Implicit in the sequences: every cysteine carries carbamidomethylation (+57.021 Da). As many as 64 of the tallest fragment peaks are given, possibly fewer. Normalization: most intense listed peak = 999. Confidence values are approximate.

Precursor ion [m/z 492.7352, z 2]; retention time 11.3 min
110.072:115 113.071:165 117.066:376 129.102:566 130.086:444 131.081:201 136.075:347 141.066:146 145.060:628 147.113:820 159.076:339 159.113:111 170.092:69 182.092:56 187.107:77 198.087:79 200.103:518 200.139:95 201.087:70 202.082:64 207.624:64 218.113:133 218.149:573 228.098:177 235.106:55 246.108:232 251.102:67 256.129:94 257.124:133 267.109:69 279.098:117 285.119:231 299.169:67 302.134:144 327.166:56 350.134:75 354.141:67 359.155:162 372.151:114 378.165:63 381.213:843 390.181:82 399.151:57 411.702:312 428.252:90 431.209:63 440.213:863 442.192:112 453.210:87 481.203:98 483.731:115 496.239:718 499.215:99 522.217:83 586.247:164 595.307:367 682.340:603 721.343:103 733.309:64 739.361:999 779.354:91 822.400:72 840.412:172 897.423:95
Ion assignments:
y1 +K	147.11
y2 +A	218.15
y3 +Y	381.21
y4 +D	496.24
y5 +V	595.31
y6 +S	682.34
y7 +G	739.36
y8 +T	840.41
y9 +G	897.42
b2 +SG	145.06
b3 +T	246.11
y1-18	129.10
y1-17	130.09
y2-18	200.14
y7-18	721.34
y8-18	822.40
y8-18(2+)	411.70
y9-18(2+)	440.21
b3-18	228.10
b4-18	285.12
b5-18	372.15
b7-18	586.25
a2	117.07
a3	218.11
precursor-18(2+)	483.73
int GT-28	131.08
int GT-18	141.07
int GT	159.08
int SV-28	159.11
int SV	187.11
int YA	235.11
int DY-28	251.10
int DY	279.10
int SVD	302.13
int DYA	350.13
int GSVD	359.16
int VDY	378.17
Y immonium	136.08
Match: SGTGSVDYAK 0.99
Modified residues: none | Molecular formula: C41H65N11O17 | Monoisotopic mass: 983.4560 Da | Mass error: -0.1 ppm | Bonds covered: 9 of 9 | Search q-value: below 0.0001 | Neutral mass: 983.456 Da | Stretches of unproven order: none

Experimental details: Proteins were proteolysed with trypsin. Fragment spectra were generated by HCD and measured on Q Exactive.